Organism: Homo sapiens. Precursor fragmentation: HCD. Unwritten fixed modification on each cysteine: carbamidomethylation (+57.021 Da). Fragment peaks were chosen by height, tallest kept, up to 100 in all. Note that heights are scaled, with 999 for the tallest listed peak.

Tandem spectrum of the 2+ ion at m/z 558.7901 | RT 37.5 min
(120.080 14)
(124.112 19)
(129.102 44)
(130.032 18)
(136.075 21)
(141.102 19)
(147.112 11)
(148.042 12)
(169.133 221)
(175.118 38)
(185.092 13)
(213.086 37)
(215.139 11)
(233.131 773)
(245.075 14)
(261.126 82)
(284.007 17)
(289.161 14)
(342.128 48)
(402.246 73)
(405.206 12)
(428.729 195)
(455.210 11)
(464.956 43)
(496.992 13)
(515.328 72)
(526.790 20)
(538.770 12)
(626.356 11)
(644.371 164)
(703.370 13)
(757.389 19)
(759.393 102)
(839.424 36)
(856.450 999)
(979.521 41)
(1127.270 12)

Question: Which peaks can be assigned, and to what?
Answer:
175.12  y1 +R
289.16  y2 +N
402.25  y3 +L
515.33  y4 +I
644.37  y5 +E
759.39  y6 +D
856.45  y7 +P
428.73  y7^2
261.13  b2 +M[+15.9949]L
626.36  y5-18
839.42  y7-17
233.13  a2
526.79  precursor-64^2
185.09  int(PD-28)
213.09  int(PD)
245.08  int(DE)
342.13  int(PDE)
455.21  int(LPDE)

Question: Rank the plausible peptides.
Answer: M[+15.9949]LPDEILNR
Estimated probability: 0.99

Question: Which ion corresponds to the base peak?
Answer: The identity of the m/z 856.450 peak is y7: the last 7 residues (PDEILNR), charge 1+.

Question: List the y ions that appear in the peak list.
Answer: y1, y2, y3, y4, y5, y6 and y7.